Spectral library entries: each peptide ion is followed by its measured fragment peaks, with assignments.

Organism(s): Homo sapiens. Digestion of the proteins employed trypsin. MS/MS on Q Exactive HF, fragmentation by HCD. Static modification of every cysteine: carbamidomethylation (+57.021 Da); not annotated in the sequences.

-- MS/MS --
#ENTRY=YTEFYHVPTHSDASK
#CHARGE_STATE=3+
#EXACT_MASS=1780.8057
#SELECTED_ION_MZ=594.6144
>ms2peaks
129.10 ... 30% (y1-H2O), 130.09 ... 11% (y1-NH3), 136.08 ... 100% (Imm-Y)
141.10 ... 26%, 143.12 ... 9%, 145.10 ... 13%
147.11 ... 21% (y1), 155.08 ... 14%, 159.11 ... 25%
169.10 ... 28%, 173.09 ... 11%, 185.09 ... 30%
187.11 ... 9%, 192.10 ... 29%, 204.14 ... 17%
209.14 ... 9%, 237.13 ... 32% (a2), 240.13 ... 17%
244.17 ... 20%, 247.11 ... 11% (b2-H2O), 265.12 ... 11% (b2)
268.13 ... 66%, 272.17 ... 9%, 286.14 ... 23%
311.17 ... 9%, 319.16 ... 23%, 339.17 ... 50%
357.18 ... 14%, 369.18 ... 18%, 426.20 ... 20%
448.20 ... 13% (internal FYH), 489.27 ... 9%, 497.24 ... 9%
501.25 ... 72%, 502.25 ... 17%, 507.24 ... 11% (y5)
538.24 ... 9%, 542.27 ... 9%, 546.29 ... 28%
577.25 ... 14%, 585.80 ... 9%, 586.31 ... 9%
617.32 ... 13%, 633.33 ... 30%, 634.32 ... 13%
644.31 ... 11% (y6), 658.30 ... 9%, 674.35 ... 62%
678.28 ... 12%, 730.34 ... 16%, 745.38 ... 38%
746.38 ... 13%, 758.35 ... 9%, 759.34 ... 10% (y13(2+))
762.37 ... 10%, 809.88 ... 9% (y14(2+)), 824.39 ... 13% (y8-H2O)
832.42 ... 69%, 833.41 ... 64%, 842.40 ... 62% (y8)
903.46 ... 31%, 904.44 ... 38%, 941.46 ... 20% (y9)
1001.49 ... 19%
Assignment confidence: confident

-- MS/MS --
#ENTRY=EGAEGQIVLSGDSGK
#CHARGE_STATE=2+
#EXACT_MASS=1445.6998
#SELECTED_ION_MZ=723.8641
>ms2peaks
101.07 ... 7% (Imm-Q), 102.06 ... 23% (a1), 110.07 ... 8%
120.08 ... 6%, 127.09 ... 6%, 129.07 ... 7% (internal GA)
129.10 ... 15% (y1-H2O), 136.08 ... 9%, 143.12 ... 9%
147.11 ... 11% (y1), 155.08 ... 22%, 169.06 ... 9% (b2-H2O)
171.08 ... 10%, 175.12 ... 13%, 186.09 ... 12% (internal GQ)
187.07 ... 26% (b2), 201.09 ... 22% (internal AE), 204.13 ... 7% (y2)
212.10 ... 22%, 226.12 ... 20%, 240.10 ... 18% (b3-H2O)
254.15 ... 7%, 258.11 ... 32% (b3), 291.17 ... 27% (y3)
297.12 ... 13% (internal EGQ-H2O), 299.17 ... 6%, 315.13 ... 13% (internal EGQ)
341.14 ... 8%, 357.18 ... 7%, 369.14 ... 21% (b4-H2O)
387.15 ... 7% (b4), 405.23 ... 13%, 406.19 ... 8% (y4)
426.16 ... 13% (b5-H2O), 443.18 ... 7%, 443.27 ... 10%
463.22 ... 31% (y5), 536.20 ... 9%, 550.25 ... 79% (y6)
554.22 ... 24% (b6-H2O), 555.21 ... 9% (b6-NH3), 572.24 ... 9% (b6)
639.38 ... 8%, 645.32 ... 6% (y7-H2O), 663.33 ... 85% (y7)
667.31 ... 20% (b7-H2O), 685.32 ... 8% (b7), 696.39 ... 6%
706.35 ... 9%, 714.36 ... 7%, 714.86 ... 9% (parent-H2O(2+))
715.35 ... 9% (parent-NH3(2+)), 762.40 ... 100% (y8), 779.45 ... 9%
809.45 ... 38%, 875.49 ... 60% (y9), 877.43 ... 9%
908.43 ... 8%, 976.47 ... 6%, 986.51 ... 10% (y10-NH3)
1003.56 ... 12% (y10), 1043.53 ... 9% (y11-NH3), 1060.57 ... 47% (y11)
1189.62 ... 11% (y12)
Assignment confidence: confident